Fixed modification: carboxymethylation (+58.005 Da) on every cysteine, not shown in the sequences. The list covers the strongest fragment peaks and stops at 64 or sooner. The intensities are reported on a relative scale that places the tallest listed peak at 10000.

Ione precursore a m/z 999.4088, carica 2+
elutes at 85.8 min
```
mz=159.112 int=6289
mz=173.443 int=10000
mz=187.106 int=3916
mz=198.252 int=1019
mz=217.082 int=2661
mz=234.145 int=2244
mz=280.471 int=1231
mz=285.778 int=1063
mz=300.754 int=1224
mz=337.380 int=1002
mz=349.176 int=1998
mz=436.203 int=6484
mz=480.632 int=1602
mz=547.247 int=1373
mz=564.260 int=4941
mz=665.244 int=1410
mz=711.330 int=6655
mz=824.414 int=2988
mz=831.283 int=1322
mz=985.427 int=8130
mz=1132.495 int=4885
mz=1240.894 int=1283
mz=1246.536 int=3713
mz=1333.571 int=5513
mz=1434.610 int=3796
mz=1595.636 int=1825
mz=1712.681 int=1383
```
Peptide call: SVTDCTSNFCLFQSN(+0.98)SK
How sure: 98%
Formula: C82H124N20O34S2 | Matched intensity: 75% | Cleavages seen: 13 of 16 | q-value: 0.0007 | Protein match: Serotransferrin (TF, Q29443) | Location: 637-653 | Organism: Bos taurus | Neutral mass: 1996.803 Da | Order taken from the database: S1-V2, T3-D4, S16-K17
Marked peaks:
```
mz=159.112 int=6289 <a2>
mz=173.443 int=10000 <?>
mz=187.106 int=3916 <b2>
mz=198.252 int=1019 <?>
mz=217.082 int=2661 <int(TD)>
mz=234.145 int=2244 <y2>
mz=280.471 int=1231 <?>
mz=285.778 int=1063 <?>
mz=300.754 int=1224 <?>
mz=337.380 int=1002 <?>
mz=349.176 int=1998 <y3>
mz=436.203 int=6484 <y4>
mz=480.632 int=1602 <?>
mz=547.247 int=1373 <?>
mz=564.260 int=4941 <y5>
mz=665.244 int=1410 <b6>
mz=711.330 int=6655 <y6>
mz=824.414 int=2988 <y7>
mz=831.283 int=1322 <?>
mz=985.427 int=8130 <y8>
mz=1132.495 int=4885 <y9>
mz=1240.894 int=1283 <?>
mz=1246.536 int=3713 <y10>
mz=1333.571 int=5513 <y11>
mz=1434.610 int=3796 <y12>
mz=1595.636 int=1825 <y13>
mz=1712.681 int=1383 <?>
```

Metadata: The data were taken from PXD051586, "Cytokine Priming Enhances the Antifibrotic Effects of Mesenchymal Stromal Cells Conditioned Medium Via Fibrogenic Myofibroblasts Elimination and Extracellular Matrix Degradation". The material is from Homo sapiens. Protein digestion was performed with trypsin. Source instrument: Orbitrap Fusion.